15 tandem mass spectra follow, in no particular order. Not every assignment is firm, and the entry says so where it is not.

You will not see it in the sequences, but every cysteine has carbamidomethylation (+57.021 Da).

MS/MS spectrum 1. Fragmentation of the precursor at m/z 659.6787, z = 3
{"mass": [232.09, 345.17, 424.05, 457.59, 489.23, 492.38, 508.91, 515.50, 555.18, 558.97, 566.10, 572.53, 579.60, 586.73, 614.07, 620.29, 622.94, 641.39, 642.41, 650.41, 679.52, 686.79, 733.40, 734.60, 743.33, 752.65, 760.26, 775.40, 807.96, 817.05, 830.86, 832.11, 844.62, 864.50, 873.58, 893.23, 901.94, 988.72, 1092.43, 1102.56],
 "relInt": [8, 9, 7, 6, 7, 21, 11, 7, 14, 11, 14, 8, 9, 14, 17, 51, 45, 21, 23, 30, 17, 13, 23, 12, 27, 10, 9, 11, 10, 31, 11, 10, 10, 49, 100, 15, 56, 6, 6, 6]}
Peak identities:
232.09 → y2
345.17 → y3
492.38 → y4
620.29 → y5
733.40 → y6
424.05 → y7^2
775.40 → b6
508.91 → b9^2
566.10 → b10^2
622.94 → b11^2
679.52 → b12^2
743.33 → b13^2
817.05 → b14^2
873.58 → b15^2
901.94 → b16^2
614.07 → b11-18^2
807.96 → b14-18^2
864.50 → b15-18^2
893.23 → b16-18^2
734.60 → y6 M+1
Assignment: GRW[+31.9898]TELGALDILQM[+15.9949]LGR (confidence 0.80)

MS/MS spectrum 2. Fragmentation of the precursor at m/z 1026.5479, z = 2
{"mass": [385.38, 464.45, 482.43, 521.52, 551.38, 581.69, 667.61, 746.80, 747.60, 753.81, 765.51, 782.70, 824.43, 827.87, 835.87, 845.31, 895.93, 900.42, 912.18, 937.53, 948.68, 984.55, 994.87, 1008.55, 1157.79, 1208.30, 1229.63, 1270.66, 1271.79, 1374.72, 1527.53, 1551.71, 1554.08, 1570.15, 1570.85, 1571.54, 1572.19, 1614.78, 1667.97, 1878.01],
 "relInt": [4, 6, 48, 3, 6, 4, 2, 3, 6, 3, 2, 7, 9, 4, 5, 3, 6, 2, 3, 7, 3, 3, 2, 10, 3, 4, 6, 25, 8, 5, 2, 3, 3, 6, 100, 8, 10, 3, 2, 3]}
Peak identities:
385.38 → y3
482.43 → y4
581.69 → y5
782.70 → y7
746.80 → y14^2
845.31 → b8
1157.79 → b11
1270.66 → b12
1570.85 → b15
1667.97 → b16
1878.01 → b18
464.45 → y4-18
765.51 → y7-17
948.68 → y9-18
912.18 → y17-18^2
1271.79 → b12 M+1
Assignment: [+26.0157]-ANDYANAVLQALSNVPPLR (confidence 0.40)

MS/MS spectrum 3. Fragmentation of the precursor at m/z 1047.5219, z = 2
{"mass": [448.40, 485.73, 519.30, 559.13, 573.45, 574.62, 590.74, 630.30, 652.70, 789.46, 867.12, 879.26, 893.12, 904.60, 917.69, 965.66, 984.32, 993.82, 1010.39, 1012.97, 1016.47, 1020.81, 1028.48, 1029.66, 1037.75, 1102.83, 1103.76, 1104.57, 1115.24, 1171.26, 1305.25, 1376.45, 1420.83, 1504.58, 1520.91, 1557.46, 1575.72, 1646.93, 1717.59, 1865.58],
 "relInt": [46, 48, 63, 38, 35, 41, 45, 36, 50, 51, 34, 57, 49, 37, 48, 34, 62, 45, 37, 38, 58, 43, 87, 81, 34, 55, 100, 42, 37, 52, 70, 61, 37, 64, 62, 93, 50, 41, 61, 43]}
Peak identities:
448.40 → y4
519.30 → y5
789.46 → y9
917.69 → y11
1520.91 → y17
1504.58 → b16
1575.72 → b17
1646.93 → b18
Assignment: [+26.0157]-SSLIFSTSQAEGAAGAAAATEK (confidence 0.40)

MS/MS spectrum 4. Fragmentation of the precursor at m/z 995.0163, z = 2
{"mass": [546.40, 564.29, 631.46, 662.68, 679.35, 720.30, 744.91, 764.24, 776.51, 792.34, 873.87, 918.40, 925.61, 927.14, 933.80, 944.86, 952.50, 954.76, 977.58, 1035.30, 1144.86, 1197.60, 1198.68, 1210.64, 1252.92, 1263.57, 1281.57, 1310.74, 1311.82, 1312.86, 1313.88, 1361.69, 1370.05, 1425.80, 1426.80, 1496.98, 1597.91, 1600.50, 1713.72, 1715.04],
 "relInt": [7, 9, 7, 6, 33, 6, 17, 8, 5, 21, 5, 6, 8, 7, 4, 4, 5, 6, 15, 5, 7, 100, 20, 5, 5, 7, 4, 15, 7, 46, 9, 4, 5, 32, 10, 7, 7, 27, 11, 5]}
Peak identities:
631.46 → y5
1197.60 → y10
1310.74 → y11
1425.80 → y12
1496.98 → y13
1597.91 → y14
564.29 → b5
679.35 → b6
792.34 → b7
1713.72 → b15
546.40 → b5-18
764.24 → a7
1198.68 → y10 M+1
1311.82 → y11 M+1
1426.80 → y12 M+1
Assignment: [+26.0157]-AFM[+15.9949]TADLPNELIELLEK (confidence 0.85)
Calculated monoisotopic mass: 1988.0176 Da
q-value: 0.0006

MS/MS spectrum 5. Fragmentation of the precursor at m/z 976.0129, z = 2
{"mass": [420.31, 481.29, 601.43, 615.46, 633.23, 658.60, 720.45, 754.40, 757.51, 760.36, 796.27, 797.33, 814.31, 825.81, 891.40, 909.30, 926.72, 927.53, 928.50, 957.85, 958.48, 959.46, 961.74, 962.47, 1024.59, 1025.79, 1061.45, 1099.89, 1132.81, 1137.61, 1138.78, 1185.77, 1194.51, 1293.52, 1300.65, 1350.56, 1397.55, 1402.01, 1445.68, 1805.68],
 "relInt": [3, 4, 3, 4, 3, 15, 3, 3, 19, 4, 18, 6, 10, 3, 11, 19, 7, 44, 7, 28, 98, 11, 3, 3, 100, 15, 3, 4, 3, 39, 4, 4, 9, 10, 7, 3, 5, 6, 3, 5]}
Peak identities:
601.43 → y5
658.60 → y6
757.51 → y7
927.53 → y9
1024.59 → y10
1137.61 → y11
1300.65 → y12
1402.01 → y13
814.31 → b7
1194.51 → b11
1293.52 → b12
1350.56 → b13
633.23 → b6-18
796.27 → b7-18
909.30 → b8-18
1445.68 → b14-18
797.33 → b7-18 M+1
928.50 → y9 M+1
1138.78 → y11 M+1
Assignment: [+42.0106]-AYDGTTYLPGIVGLNNIK (confidence 0.35)

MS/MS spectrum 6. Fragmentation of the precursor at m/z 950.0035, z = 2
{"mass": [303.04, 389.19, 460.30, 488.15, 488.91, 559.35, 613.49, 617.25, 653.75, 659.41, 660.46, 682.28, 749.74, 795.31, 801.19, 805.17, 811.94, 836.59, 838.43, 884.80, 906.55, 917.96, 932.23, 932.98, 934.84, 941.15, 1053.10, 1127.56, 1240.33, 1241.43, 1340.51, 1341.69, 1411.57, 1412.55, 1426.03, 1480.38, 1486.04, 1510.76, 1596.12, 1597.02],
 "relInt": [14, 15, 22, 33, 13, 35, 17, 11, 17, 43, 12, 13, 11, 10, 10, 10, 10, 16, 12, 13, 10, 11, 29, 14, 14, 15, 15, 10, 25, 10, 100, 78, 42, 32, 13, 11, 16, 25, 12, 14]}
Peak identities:
303.04 → y3
659.41 → y7
1340.51 → y14
1411.57 → y15
1510.76 → y16
389.19 → b3
488.15 → b4
559.35 → b5
1127.56 → b11
613.49 → y13-18^2
838.43 → b8-18
460.30 → a4
941.15 → prec-18^2
660.46 → y7 M+1
1341.69 → y14 M+1
1412.55 → y15 M+1
Assignment: [+42.0106]-MSQVAPSLSALIGEAVGAR (confidence 0.40)

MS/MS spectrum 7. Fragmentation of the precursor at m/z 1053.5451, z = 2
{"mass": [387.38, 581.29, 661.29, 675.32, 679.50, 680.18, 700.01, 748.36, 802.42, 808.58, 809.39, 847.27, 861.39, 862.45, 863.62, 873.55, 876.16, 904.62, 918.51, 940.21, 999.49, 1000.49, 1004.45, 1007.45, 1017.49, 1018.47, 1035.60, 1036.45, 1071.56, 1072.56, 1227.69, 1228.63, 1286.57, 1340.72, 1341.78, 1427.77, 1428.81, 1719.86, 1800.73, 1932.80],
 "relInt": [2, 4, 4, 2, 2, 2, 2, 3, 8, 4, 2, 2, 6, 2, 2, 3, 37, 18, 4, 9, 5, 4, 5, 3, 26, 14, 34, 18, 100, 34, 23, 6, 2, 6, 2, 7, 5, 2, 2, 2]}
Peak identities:
387.38 → y3
802.42 → y7
873.55 → y8
1071.56 → y10
1227.69 → y12
1340.72 → y13
1427.77 → y14
876.16 → y17^2
904.62 → y18^2
940.21 → y19^2
1035.60 → b11
1719.86 → b18
661.29 → b7-18
748.36 → b8-18
861.39 → b9-18
918.51 → b10-18
1017.49 → b11-18
1286.57 → b14-18
1800.73 → b19-18
1007.45 → a11
1036.45 → b11 M+1
1072.56 → y10 M+1
1228.63 → y12 M+1
1341.78 → y13 M+1
1428.81 → y14 M+1
Assignment: [+42.0106]-GQAGPPESLGVPTAQEASVLR (confidence 0.70)

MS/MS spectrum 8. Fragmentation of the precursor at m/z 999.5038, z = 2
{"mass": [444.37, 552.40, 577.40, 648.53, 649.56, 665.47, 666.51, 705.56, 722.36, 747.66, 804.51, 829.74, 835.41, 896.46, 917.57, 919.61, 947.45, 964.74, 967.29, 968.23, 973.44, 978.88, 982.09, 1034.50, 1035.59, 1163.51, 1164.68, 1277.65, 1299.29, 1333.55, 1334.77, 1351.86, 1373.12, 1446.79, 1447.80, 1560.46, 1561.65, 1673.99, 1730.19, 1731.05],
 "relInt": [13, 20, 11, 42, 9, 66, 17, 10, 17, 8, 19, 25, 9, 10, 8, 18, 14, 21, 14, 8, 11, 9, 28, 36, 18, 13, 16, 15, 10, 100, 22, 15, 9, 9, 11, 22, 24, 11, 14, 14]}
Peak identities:
577.40 → y5
648.53 → y6
747.66 → y7
804.51 → y8
919.61 → y9
1034.50 → y10
1163.51 → y11
1333.55 → y13
1446.79 → y14
1673.99 → y16
552.40 → b5
665.47 → b6
722.36 → b7
835.41 → b8
964.74 → b9
444.37 → y4-18
705.56 → b7-17
947.45 → b9-17
649.56 → y6 M+1
666.51 → b6 M+1
1035.59 → y10 M+1
Assignment: [+26.0157]-LQGINLGLEDDGVADESVK (confidence 0.85)
Calculated monoisotopic mass: 1996.9953 Da
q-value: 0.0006
Organism: Homo sapiens

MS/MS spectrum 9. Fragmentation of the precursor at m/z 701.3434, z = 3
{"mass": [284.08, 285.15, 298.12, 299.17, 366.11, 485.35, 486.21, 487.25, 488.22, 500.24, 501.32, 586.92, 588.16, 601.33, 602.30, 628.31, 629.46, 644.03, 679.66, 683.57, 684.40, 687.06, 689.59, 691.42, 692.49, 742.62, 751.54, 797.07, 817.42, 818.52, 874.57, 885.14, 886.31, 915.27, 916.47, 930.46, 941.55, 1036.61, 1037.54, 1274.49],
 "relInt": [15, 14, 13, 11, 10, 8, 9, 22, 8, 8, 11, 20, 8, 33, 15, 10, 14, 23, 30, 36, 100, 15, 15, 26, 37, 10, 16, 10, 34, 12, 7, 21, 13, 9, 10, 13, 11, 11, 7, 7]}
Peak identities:
601.33 → y5
817.42 → y7
930.46 → y8
885.14 → y15^2
941.55 → y16^2
628.31 → y16^3
691.42 → b6
586.92 → b10^2
687.06 → b12^2
751.54 → b13^2
501.32 → b13^3
915.27 → b16^2
486.21 → y4-18
487.25 → y4-17
742.62 → b13-18^2
488.22 → y4-17 M+1
602.30 → y5 M+1
818.52 → y7 M+1
Assignment: GYLNKDTHDQLSEPSE[+14.0157]VR (confidence 0.35)

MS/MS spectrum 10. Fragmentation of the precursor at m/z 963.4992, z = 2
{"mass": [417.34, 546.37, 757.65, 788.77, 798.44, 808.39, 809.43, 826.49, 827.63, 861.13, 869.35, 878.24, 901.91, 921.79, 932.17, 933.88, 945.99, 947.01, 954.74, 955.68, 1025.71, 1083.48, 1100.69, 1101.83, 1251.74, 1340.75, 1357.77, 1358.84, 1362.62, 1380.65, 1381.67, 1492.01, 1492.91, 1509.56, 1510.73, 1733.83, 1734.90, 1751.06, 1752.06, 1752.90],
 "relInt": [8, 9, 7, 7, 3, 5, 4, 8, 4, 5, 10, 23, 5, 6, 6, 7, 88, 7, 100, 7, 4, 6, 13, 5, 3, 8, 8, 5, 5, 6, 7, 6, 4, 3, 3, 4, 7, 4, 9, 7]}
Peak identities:
417.34 → y3
546.37 → y4
1100.69 → y9
1357.77 → y11
757.65 → y12^2
878.24 → y14^2
826.49 → b6
1025.71 → b8
1251.74 → b10
1380.65 → b11
1752.06 → b14
1340.75 → y11-17
869.35 → y14-18^2
808.39 → b6-18
1362.62 → b11-18
1492.01 → b12-18
1733.83 → b14-18
1734.90 → b14-17
798.44 → a6
954.74 → prec-18^2
827.63 → b6 M+1
1101.83 → y9 M+1
1358.84 → y11 M+1
1752.90 → b14 M+1
Assignment: [+42.0106]-EQLRQEQALLEEIER (confidence 0.90)
Calculated monoisotopic mass: 1924.9854 Da
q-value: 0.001
Organism: Homo sapiens

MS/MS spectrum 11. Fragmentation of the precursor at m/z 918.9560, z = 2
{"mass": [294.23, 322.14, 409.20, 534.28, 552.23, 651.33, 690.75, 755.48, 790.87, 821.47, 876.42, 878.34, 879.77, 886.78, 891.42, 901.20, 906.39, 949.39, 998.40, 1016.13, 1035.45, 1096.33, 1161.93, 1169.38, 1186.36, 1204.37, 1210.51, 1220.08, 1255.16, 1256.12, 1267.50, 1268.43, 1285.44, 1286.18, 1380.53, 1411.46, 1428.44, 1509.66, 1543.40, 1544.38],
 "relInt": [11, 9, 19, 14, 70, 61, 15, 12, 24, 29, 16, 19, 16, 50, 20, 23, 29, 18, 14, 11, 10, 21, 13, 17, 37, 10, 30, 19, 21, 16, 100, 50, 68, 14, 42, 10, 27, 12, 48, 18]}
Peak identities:
294.23 → y2
409.20 → y3
552.23 → y4
651.33 → y5
821.47 → y7
949.39 → y8
1096.33 → y9
1210.51 → y10
1267.50 → y11
1380.53 → y12
690.75 → y12^2
1509.66 → y13
755.48 → y13^2
790.87 → y14^2
1016.13 → b9
1186.36 → b11
1285.44 → b12
1428.44 → b13
1543.40 → b14
534.28 → y4-18
998.40 → b9-18
1169.38 → b11-17
1411.46 → b13-17
1268.43 → y11 M+1
1544.38 → b14 M+1
Assignment: LE[+14.0157]AELGNM[+15.9949]QGLVE[+14.0157]DFK (confidence 0.85)
Calculated monoisotopic mass: 1835.8975 Da
Organism: Homo sapiens

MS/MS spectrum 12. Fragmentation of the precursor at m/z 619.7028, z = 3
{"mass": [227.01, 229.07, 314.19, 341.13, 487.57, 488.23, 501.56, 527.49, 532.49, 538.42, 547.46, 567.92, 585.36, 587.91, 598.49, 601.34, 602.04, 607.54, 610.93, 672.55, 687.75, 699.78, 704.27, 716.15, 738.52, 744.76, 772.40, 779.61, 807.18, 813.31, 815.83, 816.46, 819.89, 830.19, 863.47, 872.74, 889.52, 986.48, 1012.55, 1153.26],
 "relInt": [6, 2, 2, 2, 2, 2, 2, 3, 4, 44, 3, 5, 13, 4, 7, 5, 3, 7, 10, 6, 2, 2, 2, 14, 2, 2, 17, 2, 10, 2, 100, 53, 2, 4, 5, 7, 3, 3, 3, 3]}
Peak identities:
501.56 → y4
672.55 → y12^2
716.15 → y13^2
772.40 → y14^2
815.83 → y15^2
872.74 → y16^2
227.01 → b2
314.19 → b3
585.36 → b6
807.18 → y15-18^2
538.42 → y15-18^3
863.47 → y16-18^2
Assignment: ILSISADIE[+14.0157]TIGEILKK (confidence 0.45) or ILSISADIETIGE[+14.0157]ILKK (confidence 0.25) or ILSISAD[+14.0157]IETIGEILKK (confidence 0.15)
Positional isomers that this scan does not fully resolve.
Organism: Homo sapiens

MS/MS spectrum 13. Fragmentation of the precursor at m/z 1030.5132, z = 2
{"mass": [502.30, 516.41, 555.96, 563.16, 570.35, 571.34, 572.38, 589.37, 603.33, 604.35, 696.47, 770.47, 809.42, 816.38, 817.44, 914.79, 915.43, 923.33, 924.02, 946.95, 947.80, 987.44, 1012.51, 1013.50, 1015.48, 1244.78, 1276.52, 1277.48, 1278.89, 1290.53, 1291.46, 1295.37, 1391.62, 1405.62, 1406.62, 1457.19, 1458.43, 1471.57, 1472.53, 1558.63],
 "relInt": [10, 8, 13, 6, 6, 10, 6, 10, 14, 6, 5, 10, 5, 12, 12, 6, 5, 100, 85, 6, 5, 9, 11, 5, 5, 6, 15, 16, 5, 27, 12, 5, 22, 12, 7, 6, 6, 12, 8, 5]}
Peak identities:
502.30 → y4
589.37 → y5
816.38 → y7
1276.52 → y11
1391.62 → y12
696.47 → y12^2
923.33 → y16^2
1244.78 → b11
1471.57 → b13
1558.63 → b14
571.34 → y5-18
1472.53 → b13 M+1
Assignment: TLPE[+14.0157]TLDPAEYNISPETR (confidence 0.20) or TLPETLDPAE[+14.0157]YNISPETR (confidence 0.20)
Positional isomers that this scan does not fully resolve.

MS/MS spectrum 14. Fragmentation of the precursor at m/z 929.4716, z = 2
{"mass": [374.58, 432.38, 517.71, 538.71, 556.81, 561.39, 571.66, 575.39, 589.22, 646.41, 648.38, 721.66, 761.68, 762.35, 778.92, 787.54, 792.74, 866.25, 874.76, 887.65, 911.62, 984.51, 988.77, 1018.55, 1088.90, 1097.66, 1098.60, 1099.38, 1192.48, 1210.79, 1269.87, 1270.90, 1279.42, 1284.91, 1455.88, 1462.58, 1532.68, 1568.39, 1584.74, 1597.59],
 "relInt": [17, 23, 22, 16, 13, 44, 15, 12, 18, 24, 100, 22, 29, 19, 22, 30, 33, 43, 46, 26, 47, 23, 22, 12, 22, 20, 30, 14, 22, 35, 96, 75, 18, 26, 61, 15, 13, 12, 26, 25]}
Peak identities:
432.38 → y4
561.39 → y5
648.38 → y6
761.68 → y7
874.76 → y8
1269.87 → y12
1455.88 → y14
792.74 → y15^2
589.22 → b5
646.41 → b6
984.51 → b9
1097.66 → b10
1210.79 → b11
1270.90 → y12 M+1
Assignment: [+42.0106]-TMQGEGPQLLLSEAVSR (confidence 0.85)
Calculated monoisotopic mass: 1856.9302 Da
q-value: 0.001
Organism: Homo sapiens

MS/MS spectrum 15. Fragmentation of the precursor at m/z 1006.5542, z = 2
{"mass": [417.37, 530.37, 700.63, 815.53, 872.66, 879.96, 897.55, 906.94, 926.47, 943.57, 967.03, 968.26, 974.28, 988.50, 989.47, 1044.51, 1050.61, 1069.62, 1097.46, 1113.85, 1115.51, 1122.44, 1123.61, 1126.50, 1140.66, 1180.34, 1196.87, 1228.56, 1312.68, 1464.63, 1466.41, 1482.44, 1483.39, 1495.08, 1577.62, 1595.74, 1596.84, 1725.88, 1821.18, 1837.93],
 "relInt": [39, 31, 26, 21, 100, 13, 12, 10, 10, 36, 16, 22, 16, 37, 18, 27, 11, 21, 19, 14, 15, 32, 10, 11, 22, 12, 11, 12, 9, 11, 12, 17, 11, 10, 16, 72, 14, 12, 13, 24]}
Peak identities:
417.37 → y3
530.37 → y4
700.63 → y6
815.53 → y7
872.66 → y8
943.57 → y9
1044.51 → y10
1115.51 → y11
1228.56 → y12
897.55 → b9
1069.62 → b11
1140.66 → b12
1312.68 → b14
1595.74 → b17
1837.93 → b19
1464.63 → b16-18
926.47 → y9-17 or y18-18^2
1596.84 → b17 M+1
Assignment: AAE[+14.0157]LIANSLATAGDGLIELR (confidence 0.80)

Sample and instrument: This one is from Homo sapiens. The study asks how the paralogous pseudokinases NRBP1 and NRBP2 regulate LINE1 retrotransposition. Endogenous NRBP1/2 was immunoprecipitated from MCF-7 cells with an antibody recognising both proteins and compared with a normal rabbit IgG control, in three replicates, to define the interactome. Digestion protease: trypsin. Fragment masses are of low resolution, good to about 0.5 m/z.